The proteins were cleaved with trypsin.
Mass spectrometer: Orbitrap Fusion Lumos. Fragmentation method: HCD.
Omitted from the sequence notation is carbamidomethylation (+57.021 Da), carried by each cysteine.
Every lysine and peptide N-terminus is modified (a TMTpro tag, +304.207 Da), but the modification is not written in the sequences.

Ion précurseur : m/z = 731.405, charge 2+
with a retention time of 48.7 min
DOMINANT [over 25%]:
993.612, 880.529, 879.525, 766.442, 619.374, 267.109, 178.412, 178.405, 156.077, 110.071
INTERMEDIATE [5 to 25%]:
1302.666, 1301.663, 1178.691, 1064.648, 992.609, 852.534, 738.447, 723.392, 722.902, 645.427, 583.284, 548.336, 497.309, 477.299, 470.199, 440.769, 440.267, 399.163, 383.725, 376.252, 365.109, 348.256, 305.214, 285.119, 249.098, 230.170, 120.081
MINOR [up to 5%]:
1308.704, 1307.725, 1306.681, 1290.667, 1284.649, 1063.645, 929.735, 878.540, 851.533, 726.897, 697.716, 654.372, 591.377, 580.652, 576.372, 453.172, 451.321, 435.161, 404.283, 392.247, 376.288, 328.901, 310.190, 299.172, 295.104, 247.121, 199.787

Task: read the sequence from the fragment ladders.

The precursor has m/z 731.405 and charge 2+, which gives a neutral mass of 1460.795 Da.

With water plus a proton (19.018) as the starting point, the y ladder from the C-terminus reads:
y1 156.077: +137.059 = H
y2 285.119: +129.042 = E
y3 399.163: +114.044 = N
y4 470.199: +71.036 = A
y5 583.284: +113.085 = L/I
From: last y ion; to: whole peptide (MH+); difference: 878.52 = a gap that this step does not resolve

b ladder, starting at 1.007 for a proton, read from the N-terminus:
b1 376.252: +375.245 = A with the terminal +304.21
b2 477.299: +101.047 = T
b3 548.336: +71.037 = A
b4 619.374: +71.038 = A
b5 766.442: +147.068 = F
b6 879.525: +113.083 = L/I
b7 992.609: +113.084 = L/I
b8 1063.645: +71.036 = A
From the final b ion to the whole peptide (MH+ minus water): 380.15 = a gap that this step does not resolve

The matched peptide reads ATAAFILANEH and has a calculated mass of 1460.795 Da. The mass differences alone cannot distinguish L from I.

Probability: 0.99
Labelled peaks:
ion	m/z
y1	156.077
b5	766.442
b4	619.374
imm(H)	110.071
b6	879.525
y2-H2O	267.109
y3	399.163
b7	992.609
b3	548.336
b1	376.252
imm(F)	120.081
y4	470.199
y2	285.119
y5	583.284
b2	477.299
a5	738.447
a1	348.256
whole tag	305.214
b8	1063.645
y4-NH3	453.172
int. LAN	299.172
a4	591.377
a6	851.533